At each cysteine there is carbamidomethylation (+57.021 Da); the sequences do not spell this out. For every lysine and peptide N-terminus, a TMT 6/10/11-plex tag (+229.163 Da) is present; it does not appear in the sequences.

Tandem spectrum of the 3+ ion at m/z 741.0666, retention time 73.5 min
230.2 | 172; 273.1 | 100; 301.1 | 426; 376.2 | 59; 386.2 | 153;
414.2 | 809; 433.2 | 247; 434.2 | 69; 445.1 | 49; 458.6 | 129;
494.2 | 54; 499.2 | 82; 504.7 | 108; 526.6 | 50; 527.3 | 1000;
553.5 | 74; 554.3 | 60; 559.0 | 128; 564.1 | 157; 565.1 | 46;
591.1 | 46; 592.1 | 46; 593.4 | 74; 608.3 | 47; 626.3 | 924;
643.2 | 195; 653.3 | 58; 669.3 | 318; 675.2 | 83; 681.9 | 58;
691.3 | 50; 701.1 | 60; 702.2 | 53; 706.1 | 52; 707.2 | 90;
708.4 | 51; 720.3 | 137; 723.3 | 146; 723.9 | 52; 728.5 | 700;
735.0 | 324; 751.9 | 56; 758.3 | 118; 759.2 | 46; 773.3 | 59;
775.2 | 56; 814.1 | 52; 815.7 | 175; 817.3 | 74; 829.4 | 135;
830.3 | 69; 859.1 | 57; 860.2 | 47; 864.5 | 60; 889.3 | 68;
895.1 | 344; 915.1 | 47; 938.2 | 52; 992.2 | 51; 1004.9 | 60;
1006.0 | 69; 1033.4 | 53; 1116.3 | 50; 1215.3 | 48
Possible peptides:
1) SQPFQVAEVFTGHMGK	99%
Mods: only the fixed ones
Precursor mass error: +0.6 ppm
Matched intensity: 25%
Bond coverage: 10 of 15
Observed mass: 2220.178 Da
Cleavage: one end was not made by the enzyme
Ion assignments:
y1: 376.2
y2: 433.2
y3: 564.1
y5: 758.3
y8(2+): 553.5
y10(2+): 653.3
b2: 445.1
b5: 817.3
b6(2+): 458.6
b8(2+): 559.0
b9(2+): 608.3
b10(2+): 681.9
b13(2+): 829.4
b14(2+): 895.1
b11-H2O(2+): 723.3
prec-H2O(3+): 735.0
y2+i: 434.2
y3+i: 565.1
y5+i: 759.2

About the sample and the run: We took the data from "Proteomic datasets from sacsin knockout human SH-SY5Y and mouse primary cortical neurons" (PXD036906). Taxon: Mus musculus. Enzymatic digestion was performed using trypsin. Tandem mass spectra were obtained by CID. Expect fragment mass errors of up to 0.5 m/z.